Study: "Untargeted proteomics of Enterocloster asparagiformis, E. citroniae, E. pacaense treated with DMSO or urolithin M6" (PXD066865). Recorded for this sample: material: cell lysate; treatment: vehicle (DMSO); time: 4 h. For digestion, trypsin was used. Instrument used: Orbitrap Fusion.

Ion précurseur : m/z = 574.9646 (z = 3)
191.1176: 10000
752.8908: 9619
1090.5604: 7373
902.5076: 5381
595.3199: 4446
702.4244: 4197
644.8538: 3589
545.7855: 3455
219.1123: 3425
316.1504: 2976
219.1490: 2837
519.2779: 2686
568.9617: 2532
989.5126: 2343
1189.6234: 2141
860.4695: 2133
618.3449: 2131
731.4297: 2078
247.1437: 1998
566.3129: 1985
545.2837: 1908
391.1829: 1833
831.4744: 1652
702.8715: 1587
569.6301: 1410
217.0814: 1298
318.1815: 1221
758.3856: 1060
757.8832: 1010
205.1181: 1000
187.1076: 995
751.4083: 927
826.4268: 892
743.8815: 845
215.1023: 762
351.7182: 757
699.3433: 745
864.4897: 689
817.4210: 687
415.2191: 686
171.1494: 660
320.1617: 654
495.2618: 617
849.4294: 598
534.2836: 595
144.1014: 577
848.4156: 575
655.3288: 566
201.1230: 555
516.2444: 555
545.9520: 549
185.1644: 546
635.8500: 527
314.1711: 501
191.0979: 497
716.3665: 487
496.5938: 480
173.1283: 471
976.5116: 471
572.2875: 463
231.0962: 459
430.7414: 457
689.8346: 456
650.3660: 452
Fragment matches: -
Proposed sequence: unassigned